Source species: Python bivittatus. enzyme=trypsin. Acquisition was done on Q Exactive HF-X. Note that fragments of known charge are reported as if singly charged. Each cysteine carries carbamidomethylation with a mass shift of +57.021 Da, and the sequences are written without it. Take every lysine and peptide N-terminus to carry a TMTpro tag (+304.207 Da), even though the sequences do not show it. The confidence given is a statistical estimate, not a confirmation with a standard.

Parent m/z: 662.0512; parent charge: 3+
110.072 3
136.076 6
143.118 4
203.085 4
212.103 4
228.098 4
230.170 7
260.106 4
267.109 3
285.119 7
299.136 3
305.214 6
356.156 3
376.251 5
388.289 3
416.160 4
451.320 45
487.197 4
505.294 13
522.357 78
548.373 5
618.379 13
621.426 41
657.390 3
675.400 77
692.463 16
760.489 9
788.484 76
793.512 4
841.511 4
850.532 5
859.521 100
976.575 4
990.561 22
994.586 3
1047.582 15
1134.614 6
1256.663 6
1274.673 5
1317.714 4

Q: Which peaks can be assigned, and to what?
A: 451.320 (y1), 522.357 (y2), 621.426 (y3), 692.463 (y4), 793.512 (y5), 850.532 (y6), 994.586 (y8), 376.251 (b1), 505.294 (b2), 618.379 (b3), 675.400 (b4), 788.484 (b5), 859.521 (b6), 990.561 (b7), 1047.582 (b8), 1134.614 (b9), 976.575 (y8-H2O), 657.390 (b4-H2O), 841.511 (b6-H2O), 1274.673 (b11-H2O), 760.489 (a5), 203.085 (int(AM)), 260.106 (int(AMG)), 305.214 (whole tag)

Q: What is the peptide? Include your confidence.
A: AEIGIAMGSGTAVAK (prob. 99%)